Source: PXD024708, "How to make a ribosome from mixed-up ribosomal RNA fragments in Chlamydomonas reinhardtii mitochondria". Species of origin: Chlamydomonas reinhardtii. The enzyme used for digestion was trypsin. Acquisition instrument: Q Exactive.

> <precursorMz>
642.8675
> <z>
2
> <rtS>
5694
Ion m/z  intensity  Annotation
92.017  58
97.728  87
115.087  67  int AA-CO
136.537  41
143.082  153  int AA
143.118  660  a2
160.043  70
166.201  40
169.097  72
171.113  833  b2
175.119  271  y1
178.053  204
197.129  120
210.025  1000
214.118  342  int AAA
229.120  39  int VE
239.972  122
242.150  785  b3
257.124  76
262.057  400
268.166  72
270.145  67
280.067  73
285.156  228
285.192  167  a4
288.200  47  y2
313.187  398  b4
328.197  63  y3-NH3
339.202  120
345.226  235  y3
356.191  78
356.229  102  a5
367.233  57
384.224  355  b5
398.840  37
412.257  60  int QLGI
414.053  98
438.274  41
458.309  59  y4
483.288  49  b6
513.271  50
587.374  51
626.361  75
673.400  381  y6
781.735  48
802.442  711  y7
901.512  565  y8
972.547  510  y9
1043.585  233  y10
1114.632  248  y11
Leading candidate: AVAAAVESQLGIR (very high)
Modifications: none
Calculated monoisotopic mass: 1283.7197 Da
Matched intensity: 68%
Measured neutral mass: 1283.720 Da